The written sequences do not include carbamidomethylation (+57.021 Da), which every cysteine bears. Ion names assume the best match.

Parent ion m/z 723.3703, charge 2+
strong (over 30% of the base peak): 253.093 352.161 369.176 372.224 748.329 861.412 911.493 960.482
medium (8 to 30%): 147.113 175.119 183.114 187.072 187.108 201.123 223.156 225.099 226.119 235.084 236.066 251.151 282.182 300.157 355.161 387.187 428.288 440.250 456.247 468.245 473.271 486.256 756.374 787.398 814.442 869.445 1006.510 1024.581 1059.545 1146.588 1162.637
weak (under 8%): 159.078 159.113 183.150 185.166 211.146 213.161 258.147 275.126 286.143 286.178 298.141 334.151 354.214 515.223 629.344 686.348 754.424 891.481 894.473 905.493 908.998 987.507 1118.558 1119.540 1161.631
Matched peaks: 147.113 is y1 | 372.224 is y3 | 473.271 is y4 | 748.329 is y6 | 861.412 is y7 | 960.482 is y8 | 1059.545 is y9 | 1146.588 is y10 | 187.072 is b2 | 300.157 is b3 | 387.187 is b4 | 486.256 is b5 | 258.147 is y2-17 | 354.214 is y3-18 | 456.247 is y4-17 | 369.176 is b4-18 | 468.245 is b5-18 | 159.078 is a2 | 286.178 is internal SVV
Plausible peptides: {"ADISVVICDTPQK": "99%"}
PTMs: only the fixed ones | Molecular formula: C61H104N16O22S | Precursor error: +2.0 ppm | Cleavages seen: 9 of 12 | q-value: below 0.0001 | Protein match: Long-chain-fatty-acid--CoA ligase 5 (Acsl5, O88813) | Position in protein: 178-190 | Organism: Rattus norvegicus
Probable second peptide in the scan: DHVYLQLHHLPPEQLATR/3 at m/z 723.05, with 175.119 is y1 | 253.093 is b2 | 352.161 is b3 | 515.223 is b4 | 814.442 is y7 | 911.493 is y8 | 1006.510 is b8 | 1024.581 is y9 | 1161.631 is y10

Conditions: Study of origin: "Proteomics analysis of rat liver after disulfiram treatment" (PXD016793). This one is from Rattus norvegicus. Experimental condition: strain: Sprague-Dawley; material: liver; treatment: disulfiram; dose: 100 mg/kg body weight; medium: standard diet; time: 12 weeks. Proteolysis was carried out with trypsin. Instrument and fragmentation method: Q Exactive, HCD.